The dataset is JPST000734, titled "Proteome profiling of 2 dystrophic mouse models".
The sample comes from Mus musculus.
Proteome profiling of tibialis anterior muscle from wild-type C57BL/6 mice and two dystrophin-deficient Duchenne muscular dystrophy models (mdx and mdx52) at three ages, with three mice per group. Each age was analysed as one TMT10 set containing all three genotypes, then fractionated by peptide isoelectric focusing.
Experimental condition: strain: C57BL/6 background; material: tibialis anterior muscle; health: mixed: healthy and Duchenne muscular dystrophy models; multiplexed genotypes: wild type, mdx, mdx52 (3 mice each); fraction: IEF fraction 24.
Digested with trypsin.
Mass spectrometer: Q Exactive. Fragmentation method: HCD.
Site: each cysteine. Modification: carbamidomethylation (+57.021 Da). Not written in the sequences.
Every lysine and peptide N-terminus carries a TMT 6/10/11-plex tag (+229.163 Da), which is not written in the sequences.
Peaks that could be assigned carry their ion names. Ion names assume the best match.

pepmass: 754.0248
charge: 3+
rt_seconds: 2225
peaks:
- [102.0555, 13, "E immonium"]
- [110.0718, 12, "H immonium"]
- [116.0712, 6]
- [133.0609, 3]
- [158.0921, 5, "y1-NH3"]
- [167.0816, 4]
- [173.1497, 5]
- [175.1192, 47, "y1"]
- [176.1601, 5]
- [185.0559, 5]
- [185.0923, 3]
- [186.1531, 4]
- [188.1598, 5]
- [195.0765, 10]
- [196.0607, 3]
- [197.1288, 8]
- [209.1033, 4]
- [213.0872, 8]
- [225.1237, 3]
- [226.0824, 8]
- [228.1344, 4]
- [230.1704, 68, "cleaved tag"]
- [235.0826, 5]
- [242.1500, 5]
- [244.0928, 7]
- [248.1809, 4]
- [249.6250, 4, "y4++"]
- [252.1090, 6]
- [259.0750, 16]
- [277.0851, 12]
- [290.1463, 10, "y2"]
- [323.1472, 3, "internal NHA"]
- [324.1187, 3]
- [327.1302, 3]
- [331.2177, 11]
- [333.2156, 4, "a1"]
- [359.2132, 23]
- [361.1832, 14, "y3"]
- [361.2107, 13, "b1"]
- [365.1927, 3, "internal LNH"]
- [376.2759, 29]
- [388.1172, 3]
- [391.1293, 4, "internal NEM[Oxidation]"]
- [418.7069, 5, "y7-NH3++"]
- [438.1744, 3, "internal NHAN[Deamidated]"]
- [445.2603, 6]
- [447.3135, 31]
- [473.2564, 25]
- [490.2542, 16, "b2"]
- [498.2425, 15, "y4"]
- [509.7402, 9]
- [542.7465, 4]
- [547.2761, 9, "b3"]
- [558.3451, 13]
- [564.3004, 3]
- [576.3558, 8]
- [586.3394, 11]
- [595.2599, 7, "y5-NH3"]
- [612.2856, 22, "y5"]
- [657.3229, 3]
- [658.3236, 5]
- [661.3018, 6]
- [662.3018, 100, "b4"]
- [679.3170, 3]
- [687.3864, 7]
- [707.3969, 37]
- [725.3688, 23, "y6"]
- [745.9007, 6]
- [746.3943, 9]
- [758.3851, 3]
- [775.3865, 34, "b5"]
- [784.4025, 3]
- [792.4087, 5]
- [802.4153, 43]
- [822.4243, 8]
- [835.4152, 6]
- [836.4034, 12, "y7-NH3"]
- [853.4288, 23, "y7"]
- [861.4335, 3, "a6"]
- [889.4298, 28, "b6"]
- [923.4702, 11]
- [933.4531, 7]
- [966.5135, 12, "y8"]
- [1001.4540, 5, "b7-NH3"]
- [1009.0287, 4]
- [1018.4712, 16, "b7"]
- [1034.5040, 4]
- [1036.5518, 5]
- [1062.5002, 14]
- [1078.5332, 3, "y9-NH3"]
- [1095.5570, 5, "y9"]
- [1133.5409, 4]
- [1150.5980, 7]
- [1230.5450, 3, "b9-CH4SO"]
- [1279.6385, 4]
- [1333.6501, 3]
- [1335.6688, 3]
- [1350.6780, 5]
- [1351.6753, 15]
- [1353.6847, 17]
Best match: MEGDLNEM[Oxidation]EIQLNHAN[Deamidated]R
Estimated confidence: 0.99
PTMs: oxidation on M8 and deamidation on N16
Molecular formula: C89[13C]4H151N26[15N]O34S2
Theoretical neutral mass: 2259.0463 Da
Error: +2.8 ppm
Explained intensity: 49%
Cleavages seen: 16 of 16
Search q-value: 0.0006
Neutral mass: 2259.053 Da
Residues whose order the peaks leave open: none